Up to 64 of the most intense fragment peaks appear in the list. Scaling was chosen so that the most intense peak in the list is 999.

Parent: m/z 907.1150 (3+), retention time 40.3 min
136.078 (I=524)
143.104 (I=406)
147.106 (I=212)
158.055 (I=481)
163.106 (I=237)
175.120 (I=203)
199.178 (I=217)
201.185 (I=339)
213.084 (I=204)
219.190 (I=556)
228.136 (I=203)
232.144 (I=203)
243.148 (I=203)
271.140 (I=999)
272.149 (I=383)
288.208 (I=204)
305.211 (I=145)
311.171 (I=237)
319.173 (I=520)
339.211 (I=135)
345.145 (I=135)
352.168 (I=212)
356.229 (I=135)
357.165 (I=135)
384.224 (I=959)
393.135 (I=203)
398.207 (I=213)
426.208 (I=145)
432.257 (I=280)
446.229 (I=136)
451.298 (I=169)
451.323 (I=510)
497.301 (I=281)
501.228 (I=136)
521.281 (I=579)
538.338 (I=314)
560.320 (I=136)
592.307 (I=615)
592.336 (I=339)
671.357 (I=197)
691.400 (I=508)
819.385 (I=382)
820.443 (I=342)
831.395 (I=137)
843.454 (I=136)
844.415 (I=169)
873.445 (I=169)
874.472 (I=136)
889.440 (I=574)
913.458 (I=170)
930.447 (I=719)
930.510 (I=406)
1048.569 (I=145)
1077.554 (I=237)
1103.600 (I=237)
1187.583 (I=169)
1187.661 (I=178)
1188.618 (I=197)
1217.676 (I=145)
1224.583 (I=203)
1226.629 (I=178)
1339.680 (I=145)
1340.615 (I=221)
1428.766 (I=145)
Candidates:
#1 (itraq8)-TDAVESPVNYDFFGGQQQLSGR, probability 0.99
Formula: C112[13C]7H179N32[15N]O40; Calculated mass: 2718.3192 Da; Mass error: +1.4 ppm; Explained intensity: 25%; Bonds covered: 10 of 21; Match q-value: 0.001; Stretches of unproven order: T1-A3, S6-V8, N9-F12, F13-Q17
Interpreted peaks: immonium Y at 136.08, y1 at 175.12, y2 at 232.14, y5-NH3^2+ at 272.15, y3 at 319.17, FFG internal at 352.17, SPVN internal at 398.21, y4 at 432.26, y5 at 560.32, b3 at 592.34, y6-NH3 at 671.36, b4 at 691.40, b5 at 820.44, y9-NH3 at 913.46, y10 at 1077.55, b8 at 1103.60

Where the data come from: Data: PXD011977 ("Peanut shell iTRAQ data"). Derived from Arachis hypogaea. Sample conditions: run type: fraction series; material: shell; extract: high-pH reversed-phase peptide fraction; itraq channels: mixed treatment conditions. The proteins underwent trypsin digestion. Spectra were acquired on TripleTOF 5600.